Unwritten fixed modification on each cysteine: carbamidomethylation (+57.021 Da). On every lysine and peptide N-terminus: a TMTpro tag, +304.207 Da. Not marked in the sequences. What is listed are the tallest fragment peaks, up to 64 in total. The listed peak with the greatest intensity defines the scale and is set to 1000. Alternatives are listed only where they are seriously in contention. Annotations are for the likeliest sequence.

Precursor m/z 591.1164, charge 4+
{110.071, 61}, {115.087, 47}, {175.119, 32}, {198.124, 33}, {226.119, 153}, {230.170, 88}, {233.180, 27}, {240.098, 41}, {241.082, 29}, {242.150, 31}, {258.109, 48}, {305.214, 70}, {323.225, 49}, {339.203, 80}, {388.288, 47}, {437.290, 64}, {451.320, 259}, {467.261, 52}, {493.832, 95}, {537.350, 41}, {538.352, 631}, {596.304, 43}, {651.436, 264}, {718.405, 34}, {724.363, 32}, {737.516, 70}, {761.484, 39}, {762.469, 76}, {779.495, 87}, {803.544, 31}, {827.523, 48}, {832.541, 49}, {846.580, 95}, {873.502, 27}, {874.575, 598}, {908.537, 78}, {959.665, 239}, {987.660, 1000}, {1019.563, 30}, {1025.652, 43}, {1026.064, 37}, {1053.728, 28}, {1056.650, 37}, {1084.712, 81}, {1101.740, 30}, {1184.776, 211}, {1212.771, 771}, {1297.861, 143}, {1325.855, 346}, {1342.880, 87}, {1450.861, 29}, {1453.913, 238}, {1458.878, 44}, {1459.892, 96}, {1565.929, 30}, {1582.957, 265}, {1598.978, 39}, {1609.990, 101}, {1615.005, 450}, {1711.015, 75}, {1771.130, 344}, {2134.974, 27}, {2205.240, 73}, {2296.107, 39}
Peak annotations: 451.320 = y1 +K | 538.352 = y2 +S | 651.436 = y3 +L | 779.495 = y4 +Q | 908.537 = y5 +E | 737.516 = b1 +K | 874.575 = b2 +H | 987.660 = b3 +I | 1084.712 = b4 +P | 1212.771 = b5 +Q | 1325.855 = b6 +L | 1453.913 = b7 +Q | 1582.957 = b8 +E | 1711.015 = b9 +Q | 761.484 = y4-18 | 762.469 = y4-17 | 1019.563 = y6-17 | 1565.929 = b8-17 | 846.580 = a2 | 959.665 = a3 | 1184.776 = a5 | 1297.861 = a6 | 198.124 = internal PQ-28 | 226.119 = internal PQ | 240.098 = internal QE-18 | 242.150 = internal QL | 258.109 = internal QE | 339.203 = internal IPQ | 467.261 = internal PQLQ | 596.304 = internal PQLQE | 724.363 = internal PQLQEQ | 110.071 = immonium H | 305.214 = intact tag
Rank 1: KHIPQLQEQLSK (very strong)
Modified residues: only the fixed ones | Precursor error: +0.1 ppm | Protein match: Rho guanine nucleotide exchange factor 12 (Arhgef12, Q5BMA6) | Species: Rattus norvegicus | Order not shown by the fragments: none

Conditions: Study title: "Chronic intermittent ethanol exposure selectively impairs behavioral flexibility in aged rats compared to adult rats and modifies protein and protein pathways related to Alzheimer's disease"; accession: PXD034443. The origin of the sample is Rattus norvegicus. The protease here was trypsin. Instrument: Q Exactive HF.